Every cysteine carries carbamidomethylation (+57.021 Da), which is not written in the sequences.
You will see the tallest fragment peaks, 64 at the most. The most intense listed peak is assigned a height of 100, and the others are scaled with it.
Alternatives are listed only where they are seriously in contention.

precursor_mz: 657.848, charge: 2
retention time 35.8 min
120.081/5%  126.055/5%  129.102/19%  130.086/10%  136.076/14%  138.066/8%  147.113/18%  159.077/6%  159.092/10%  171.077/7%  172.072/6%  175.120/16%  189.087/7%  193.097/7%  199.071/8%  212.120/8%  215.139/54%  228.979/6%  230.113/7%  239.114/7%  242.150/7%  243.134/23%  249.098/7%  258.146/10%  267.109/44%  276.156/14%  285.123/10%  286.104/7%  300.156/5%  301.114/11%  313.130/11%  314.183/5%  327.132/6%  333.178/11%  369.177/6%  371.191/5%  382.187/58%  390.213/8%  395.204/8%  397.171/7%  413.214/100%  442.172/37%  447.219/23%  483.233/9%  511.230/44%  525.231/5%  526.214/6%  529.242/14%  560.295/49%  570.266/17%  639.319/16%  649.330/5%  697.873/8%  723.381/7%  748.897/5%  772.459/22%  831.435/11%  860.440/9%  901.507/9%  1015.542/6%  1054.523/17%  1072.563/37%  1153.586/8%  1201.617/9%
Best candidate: LEGNELVINGEK
Probability correct: 0.99
Close rivals: n/a
Elemental formula: C56H95N15O21 | Monoisotopic mass: 1313.6827 Da | Neutral mass: 1313.681 Da | Stretches of unproven order: L6-I8
Fragment matches: y1 +K = 147.113, y2 +E = 276.156, y3 +G = 333.178, y4 +N = 447.219, y7 +LVI = 772.459, y8 +E = 901.507, y9 +N = 1015.542, y10 +G = 1072.563, y11 +E = 1201.617, b2 +LE = 243.134, b3 +G = 300.156, y1-H2O = 129.102, y1-NH3 = 130.086, y2-H2O = 258.146, b4-NH3 = 397.171, b5-H2O = 525.231, b5-NH3 = 526.214, a2 = 215.139, parent-NH3^2 = 649.330, int EGN = 301.114

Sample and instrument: Conditions of this sample: organism: Metallosphaera javensis and Candidatus Micrarchaeota ARM-1; material: whole cells; treatment: co-culture with symbiont ARM-1. Protease used: trypsin. MS/MS on Orbitrap Exploris 480, fragmentation by HCD.